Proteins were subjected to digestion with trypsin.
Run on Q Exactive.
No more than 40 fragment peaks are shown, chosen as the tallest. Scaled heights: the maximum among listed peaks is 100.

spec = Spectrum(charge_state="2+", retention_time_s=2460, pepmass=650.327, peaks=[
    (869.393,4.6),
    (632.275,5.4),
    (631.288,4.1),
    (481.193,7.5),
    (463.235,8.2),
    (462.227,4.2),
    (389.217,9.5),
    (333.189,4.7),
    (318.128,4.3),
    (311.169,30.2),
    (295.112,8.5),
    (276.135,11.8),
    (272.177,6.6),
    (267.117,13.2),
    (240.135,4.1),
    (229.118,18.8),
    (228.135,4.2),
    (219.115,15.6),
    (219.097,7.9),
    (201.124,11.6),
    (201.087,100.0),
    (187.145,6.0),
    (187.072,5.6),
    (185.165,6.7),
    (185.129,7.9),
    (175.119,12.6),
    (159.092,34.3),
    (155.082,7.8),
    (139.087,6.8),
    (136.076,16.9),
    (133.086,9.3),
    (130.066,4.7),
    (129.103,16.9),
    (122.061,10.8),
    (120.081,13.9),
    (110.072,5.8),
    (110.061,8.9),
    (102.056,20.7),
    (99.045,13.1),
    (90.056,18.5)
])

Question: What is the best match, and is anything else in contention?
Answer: YMWIGFALVEA
Match probability: 0.99
Not ruled out: none

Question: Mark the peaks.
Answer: 90.06 (y1), 102.06 (Imm-E), 120.08 (Imm-F), 136.08 (Imm-Y), 159.09 (Imm-W), 185.13 (AL internal), 201.09 (y2-H2O), 201.12 (VE-CO internal), 219.10 (y2), 219.12 (FA internal), 229.12 (VE internal), 267.12 (a2), 276.14 (GFA internal), 295.11 (b2), 318.13 (MW internal), 389.22 (IGFA internal), 481.19 (b3), 869.39 (b7)

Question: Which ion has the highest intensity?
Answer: At m/z 201.087: y2-H2O, corresponding to the last 2 residues (EA), charge 1+ after loss of water.